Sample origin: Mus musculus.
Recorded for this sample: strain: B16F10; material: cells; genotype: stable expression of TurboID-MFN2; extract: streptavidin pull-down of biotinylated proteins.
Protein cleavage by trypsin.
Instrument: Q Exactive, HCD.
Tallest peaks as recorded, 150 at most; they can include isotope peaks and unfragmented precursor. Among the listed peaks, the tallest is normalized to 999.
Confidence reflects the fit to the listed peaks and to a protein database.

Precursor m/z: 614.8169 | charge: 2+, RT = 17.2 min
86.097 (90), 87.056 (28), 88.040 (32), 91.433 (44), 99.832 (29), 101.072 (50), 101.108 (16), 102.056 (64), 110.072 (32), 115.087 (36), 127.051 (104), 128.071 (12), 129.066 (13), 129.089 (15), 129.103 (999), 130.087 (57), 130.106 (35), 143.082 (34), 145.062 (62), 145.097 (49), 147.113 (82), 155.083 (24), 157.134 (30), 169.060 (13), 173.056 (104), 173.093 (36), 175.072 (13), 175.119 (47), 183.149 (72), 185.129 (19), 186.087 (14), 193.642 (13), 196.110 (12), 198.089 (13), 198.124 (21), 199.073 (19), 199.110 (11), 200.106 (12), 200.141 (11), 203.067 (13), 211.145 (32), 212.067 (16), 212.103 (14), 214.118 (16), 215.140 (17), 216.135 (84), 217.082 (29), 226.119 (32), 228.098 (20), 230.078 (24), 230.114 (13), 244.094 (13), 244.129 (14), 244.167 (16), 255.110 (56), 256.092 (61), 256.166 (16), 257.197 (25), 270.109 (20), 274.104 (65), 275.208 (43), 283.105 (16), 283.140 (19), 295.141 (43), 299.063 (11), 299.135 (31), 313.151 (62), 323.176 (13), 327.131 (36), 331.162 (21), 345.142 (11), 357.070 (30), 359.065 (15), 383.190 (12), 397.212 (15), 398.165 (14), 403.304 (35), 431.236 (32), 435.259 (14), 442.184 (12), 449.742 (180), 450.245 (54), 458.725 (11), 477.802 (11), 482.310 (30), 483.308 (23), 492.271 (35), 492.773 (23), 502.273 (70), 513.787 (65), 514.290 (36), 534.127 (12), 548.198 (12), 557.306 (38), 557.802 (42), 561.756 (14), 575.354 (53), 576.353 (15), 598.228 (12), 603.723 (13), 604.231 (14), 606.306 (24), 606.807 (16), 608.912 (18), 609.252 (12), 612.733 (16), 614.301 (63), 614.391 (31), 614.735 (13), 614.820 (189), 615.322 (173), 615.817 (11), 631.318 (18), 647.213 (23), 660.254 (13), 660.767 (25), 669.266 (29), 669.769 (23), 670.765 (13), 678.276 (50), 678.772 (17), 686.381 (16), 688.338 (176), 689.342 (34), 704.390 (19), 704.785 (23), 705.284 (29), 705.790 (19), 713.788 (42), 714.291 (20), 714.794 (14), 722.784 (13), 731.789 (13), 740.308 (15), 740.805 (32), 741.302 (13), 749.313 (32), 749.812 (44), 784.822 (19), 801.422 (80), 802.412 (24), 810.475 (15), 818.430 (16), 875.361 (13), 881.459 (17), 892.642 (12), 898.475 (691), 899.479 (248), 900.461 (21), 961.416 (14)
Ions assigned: 175.119 [y1 +R]; 431.236 [y5]; 502.273 [y6 +A]; 631.318 [y7 +E]; 688.338 [y8 +G]; 801.422 [y9 +L]; 898.475 [y10 +P]; 449.742 [y10²⁺]; 513.787 [y11²⁺ +K]; 557.306 [y12²⁺ +S]; 203.067 [b2 +DS]; 331.162 [b3 +K]; 313.151 [b3-H2O]; 88.040 [a1]; 175.072 [a2]; 606.306 [prec-NH3²⁺]; 614.820 [prec²⁺]; 397.212 [PLGE internal]; 86.097 [Imm-L/I]; 101.108 [Imm-K]; 102.056 [Imm-E]; 450.245 [y10²⁺ M+1]; 514.290 [y11²⁺ M+1]; 557.802 [y12²⁺ M+1]; 606.807 [prec-NH3²⁺ M+1]; 615.322 [prec²⁺ M+1]; 689.342 [y8 M+1]; 899.479 [y10 M+1]
Candidates, best first:
- DSKPLGEAGAAGR (confidence 0.99)
Modified residues: none
Calculated mass: 1227.6208 Da
Intensity explained: 38%
From protein: Induced myeloid leukemia cell differentiation protein Mcl-1 homolog (Mcl1, P97287)
Residues: 176-188
Organism: Mus musculus